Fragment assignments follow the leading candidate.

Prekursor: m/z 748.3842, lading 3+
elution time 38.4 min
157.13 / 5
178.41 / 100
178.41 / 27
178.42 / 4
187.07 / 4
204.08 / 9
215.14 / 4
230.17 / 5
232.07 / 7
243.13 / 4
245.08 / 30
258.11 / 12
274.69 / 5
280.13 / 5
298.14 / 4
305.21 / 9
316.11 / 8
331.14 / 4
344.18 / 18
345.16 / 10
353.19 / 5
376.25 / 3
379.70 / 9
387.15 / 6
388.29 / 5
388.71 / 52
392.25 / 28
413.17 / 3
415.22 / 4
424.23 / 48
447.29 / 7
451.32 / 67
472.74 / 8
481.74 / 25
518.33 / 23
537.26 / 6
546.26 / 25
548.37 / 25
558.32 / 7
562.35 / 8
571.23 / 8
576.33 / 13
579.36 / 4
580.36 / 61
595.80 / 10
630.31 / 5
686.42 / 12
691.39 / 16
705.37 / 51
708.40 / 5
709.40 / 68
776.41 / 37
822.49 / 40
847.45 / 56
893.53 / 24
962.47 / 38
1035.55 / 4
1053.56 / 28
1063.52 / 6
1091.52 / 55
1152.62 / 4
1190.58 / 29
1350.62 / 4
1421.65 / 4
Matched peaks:
y1 +K[TMTpro] 451.32
y2 +E 580.36
y3 +E 709.40
y4 +L 822.49
y5 +A 893.53
y6 +C[Carbamidomethyl] 1053.56
y7 +V 1152.62
b1 +[TMTpro]-S 392.25
b3 +PS 576.33
b4 +E 705.37
b5 +A 776.41
b6 +A 847.45
b7 +D 962.47
b8 +E 1091.52
b9 +V 1190.58
b10 +C[Carbamidomethyl] 1350.62
b11 +A 1421.65
y2-H2O 562.35
y3-H2O 691.39
y6-H2O 1035.55
b3-H2O 558.32
a8 1063.52
internal AD 187.07
internal C[Carbamidomethyl]A-CO 204.08
internal LE-CO 215.14
internal C[Carbamidomethyl]A 232.07
internal LE 243.13
internal DE 245.08
internal AAD 258.11
internal ADE 316.11
internal VC[Carbamidomethyl]A 331.14
internal C[Carbamidomethyl]AL 345.16
internal EAAD 387.15
internal PSEAAD 571.23
whole tag 305.21
Rank 1: [TMTpro]-SPSEAADEVC[Carbamidomethyl]ALEEK[TMTpro]
Conf.: very high, 99%
Monoisotopic mass: 2242.1284 Da
Precursor error: +1.0 ppm
Protein: Ran-binding protein 3 (RANBP3, Q9H6Z4)
Protein positions: 219-233
Species: Homo sapiens
Neutral mass: 2242.131 Da
Residues the ladder does not order: P2-S3

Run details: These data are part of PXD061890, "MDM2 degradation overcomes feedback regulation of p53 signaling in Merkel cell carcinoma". Source species: Homo sapiens. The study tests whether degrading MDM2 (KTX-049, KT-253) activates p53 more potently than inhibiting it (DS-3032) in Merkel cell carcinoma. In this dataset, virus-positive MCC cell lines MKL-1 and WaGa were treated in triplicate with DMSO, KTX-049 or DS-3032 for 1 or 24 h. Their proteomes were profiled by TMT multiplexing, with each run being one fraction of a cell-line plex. Protease for the digest: trypsin. Instrument = Orbitrap Fusion Lumos; fragmentation = HCD.